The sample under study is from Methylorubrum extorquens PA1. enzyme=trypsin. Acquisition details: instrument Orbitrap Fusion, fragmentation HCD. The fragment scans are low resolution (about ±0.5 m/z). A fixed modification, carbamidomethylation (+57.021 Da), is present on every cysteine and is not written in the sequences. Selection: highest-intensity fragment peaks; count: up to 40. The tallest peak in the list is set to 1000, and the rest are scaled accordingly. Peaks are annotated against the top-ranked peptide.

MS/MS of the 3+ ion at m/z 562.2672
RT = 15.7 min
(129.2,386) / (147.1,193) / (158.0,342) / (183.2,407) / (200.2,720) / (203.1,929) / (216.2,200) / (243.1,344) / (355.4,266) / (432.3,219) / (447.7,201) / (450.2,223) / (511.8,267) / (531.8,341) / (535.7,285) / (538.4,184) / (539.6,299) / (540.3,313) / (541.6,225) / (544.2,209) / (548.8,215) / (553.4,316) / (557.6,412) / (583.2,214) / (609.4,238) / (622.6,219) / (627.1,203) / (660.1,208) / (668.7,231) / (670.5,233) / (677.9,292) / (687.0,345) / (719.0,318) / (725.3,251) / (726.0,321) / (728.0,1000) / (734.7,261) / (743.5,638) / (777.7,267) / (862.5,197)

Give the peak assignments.
147.1 is y1, 862.5 is y8, 583.2 is y11(2+), 627.1 is y12(2+), 670.5 is y13(2+), 728.0 is y14(2+), 777.7 is y15(2+), 447.7 is b9(2+), 129.2 is y1-H2O, 531.8 is b11-H2O(2+), 203.1 is a2

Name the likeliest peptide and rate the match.
MVDSSTMAAADKDKSK - 0.99